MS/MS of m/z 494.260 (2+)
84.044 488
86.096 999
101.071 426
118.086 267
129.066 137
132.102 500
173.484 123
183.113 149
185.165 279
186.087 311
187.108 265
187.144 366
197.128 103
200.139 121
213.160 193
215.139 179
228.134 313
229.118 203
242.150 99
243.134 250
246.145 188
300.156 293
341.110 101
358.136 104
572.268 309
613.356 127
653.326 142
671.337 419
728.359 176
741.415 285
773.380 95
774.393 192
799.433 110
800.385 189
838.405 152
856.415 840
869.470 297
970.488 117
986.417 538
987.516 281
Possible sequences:
1. TLGQGDVGQL - confident, 99%
Modifications: none; From protein: Regulator of chromosome condensation (RCC1, P18754); Residues whose order the peaks leave open: T1-L2, G3-D6
Fragment ions: 132.102: y1 +L, 773.380: y8, 215.139: b2 +TL, 572.268: b6, 671.337: b7 +V, 728.359: b8 +G, 856.415: b9 +Q, 242.150: y2-H2O, 243.134: y2-NH3, 300.156: y3-NH3, 197.128: b2-H2O, 653.326: b7-H2O, 838.405: b9-H2O, 187.144: a2, 987.516: precursor, 186.087: internal GQ, 358.136: internal GQGD, 84.044: immonium Q-NH3, 86.096: immonium L/I, 101.071: immonium Q

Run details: Derived from Homo sapiens. Conditions of this sample: run type: fraction series; strain: SK-N-MC expressing HLA-A*02:01; material: cells; health: Ewing sarcoma; treatment: untreated; extract: HLA class I peptides (bb7.2 immunoprecipitation); fraction: 6. The peptides were analyzed without enzymatic digestion. Instrument of acquisition: Orbitrap Fusion.